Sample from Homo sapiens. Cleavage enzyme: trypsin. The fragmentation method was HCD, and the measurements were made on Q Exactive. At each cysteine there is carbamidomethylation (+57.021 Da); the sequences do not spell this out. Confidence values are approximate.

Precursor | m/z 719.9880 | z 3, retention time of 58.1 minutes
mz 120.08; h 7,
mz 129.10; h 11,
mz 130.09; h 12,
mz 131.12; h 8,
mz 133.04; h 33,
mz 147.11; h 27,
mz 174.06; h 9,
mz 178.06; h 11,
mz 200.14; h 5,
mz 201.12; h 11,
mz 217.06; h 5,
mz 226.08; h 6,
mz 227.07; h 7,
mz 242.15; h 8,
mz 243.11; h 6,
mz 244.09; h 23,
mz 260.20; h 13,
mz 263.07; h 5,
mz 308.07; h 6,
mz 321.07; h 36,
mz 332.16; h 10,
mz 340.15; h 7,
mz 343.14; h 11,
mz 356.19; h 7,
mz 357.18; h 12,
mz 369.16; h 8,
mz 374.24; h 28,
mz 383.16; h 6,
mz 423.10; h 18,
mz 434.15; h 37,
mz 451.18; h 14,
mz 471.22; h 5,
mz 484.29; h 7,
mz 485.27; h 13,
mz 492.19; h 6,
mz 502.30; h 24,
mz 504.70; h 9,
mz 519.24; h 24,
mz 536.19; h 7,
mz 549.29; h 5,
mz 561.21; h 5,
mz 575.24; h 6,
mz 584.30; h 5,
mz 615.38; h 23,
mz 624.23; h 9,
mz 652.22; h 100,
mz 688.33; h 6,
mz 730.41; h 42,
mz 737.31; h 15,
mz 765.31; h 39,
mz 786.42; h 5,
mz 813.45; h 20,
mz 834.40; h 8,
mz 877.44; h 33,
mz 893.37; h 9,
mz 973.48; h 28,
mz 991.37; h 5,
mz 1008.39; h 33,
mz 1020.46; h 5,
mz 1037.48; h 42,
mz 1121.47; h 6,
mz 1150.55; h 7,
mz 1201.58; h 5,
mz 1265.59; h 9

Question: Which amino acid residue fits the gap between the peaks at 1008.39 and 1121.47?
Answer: Here the gap is 113.08, a match for leucine or isoleucine (L/I) with its residue mass of 113.08.

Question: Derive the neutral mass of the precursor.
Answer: The neutral mass is 2156.942 Da, from (m/z − 1.00728) × 3.

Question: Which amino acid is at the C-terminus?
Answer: It is lysine (K).

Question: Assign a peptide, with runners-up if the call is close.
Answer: {"CCLW(+31.99)IQDLCM(+15.99)DLQNLK": "probable"}

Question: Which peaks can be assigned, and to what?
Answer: 129.10 y1-H2O+, 130.09 y1-NH3+, 133.04 a1+, 147.11 y1+, 242.15 internal-IQ, 243.11 internal-QN, 244.09 internal-QD, 260.20 y2+, 263.07 internal-M(+15.99)D, 308.07 internal-CM(+15.99), 321.07 b2+, 332.16 internal-LW(+31.99), 356.19 internal-LQN, 357.18 internal-IQD, 374.24 y3+, 423.10 internal-CM(+15.99)D, 434.15 b3+, 471.22 internal-DLQN, 484.29 y4-H2O+, 485.27 y4-NH3+, 492.19 internal-CLW(+31.99), 502.30 y4+, 519.24 y8++, 536.19 internal-DLCM(+15.99), 575.24 internal-W(+31.99)IQD, 615.38 y5+, 624.23 a4+, 652.22 b4+, 688.33 y11-H2O++, 730.41 y6+, 737.31 a5+, 765.31 b5+, 813.45 y7-CH4SO+, 877.44 y7+, 893.37 b6+, 973.48 y8-CH4SO+, 991.37 b7-NH3+, 1008.39 b7+, 1020.46 y8-NH3+, 1037.48 y8+, 1121.47 b8+, 1150.55 y9+, 1201.58 y10-CH4SO+, 1265.59 y10+